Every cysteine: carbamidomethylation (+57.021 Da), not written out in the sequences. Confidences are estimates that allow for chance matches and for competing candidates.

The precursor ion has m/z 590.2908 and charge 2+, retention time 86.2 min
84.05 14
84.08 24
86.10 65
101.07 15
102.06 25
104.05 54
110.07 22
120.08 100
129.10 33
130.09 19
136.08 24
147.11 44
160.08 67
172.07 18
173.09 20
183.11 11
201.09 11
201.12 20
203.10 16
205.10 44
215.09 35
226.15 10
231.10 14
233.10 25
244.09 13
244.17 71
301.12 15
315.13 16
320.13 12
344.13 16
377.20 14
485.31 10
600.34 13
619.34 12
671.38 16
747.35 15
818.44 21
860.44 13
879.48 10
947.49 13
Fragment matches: 147.11 (y(1) +K) | 244.17 (y(2) +P) | 485.31 (y(4) +QL) | 600.34 (y(5) +D) | 671.38 (y(6) +A) | 818.44 (y(7) +F) | 947.49 (y(8) +E) | 233.10 (b(2) +MT) | 129.10 (y(1)-H2O) | 130.09 (y(1)-NH3) | 226.15 (y(2)-H2O) | 215.09 (b(2)-H2O) | 344.13 (b(3)-H2O) | 205.10 (a(2)) | 203.10 (int. TE-CO) | 231.10 (int. TE) | 244.09 (int. DQ) | 315.13 (int. ADQ) | 84.05 (imm E-H2O) | 84.08 (imm K-NH3) | 86.10 (imm L/I) | 101.07 (imm Q) | 102.06 (imm E) | 104.05 (imm M) | 120.08 (imm F)
Suggested sequence: MTEFADQLPK - 0.99
Chemical formula: C52H82N12O17S; Monoisotopic mass: 1178.5642 Da; Error: +2.4 ppm; Bonds covered: 7 of 9; Protein: Heat shock protein hsp-6 (hsp-6, P11141); Location: 575-584; Neutral mass: 1178.567 Da; Order not shown by the fragments: M1-T2, Q7-L8

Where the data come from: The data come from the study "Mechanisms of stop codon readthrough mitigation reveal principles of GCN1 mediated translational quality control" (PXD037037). Organisms in this study: Caenorhabditis elegans and Homo sapiens. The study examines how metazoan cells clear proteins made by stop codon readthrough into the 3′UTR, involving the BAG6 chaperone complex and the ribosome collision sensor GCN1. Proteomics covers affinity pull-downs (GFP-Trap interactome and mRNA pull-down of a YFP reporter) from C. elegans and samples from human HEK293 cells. The enzyme used for digestion was trypsin. Spectra were acquired by HCD fragmentation; the instrument was Q Exactive HF.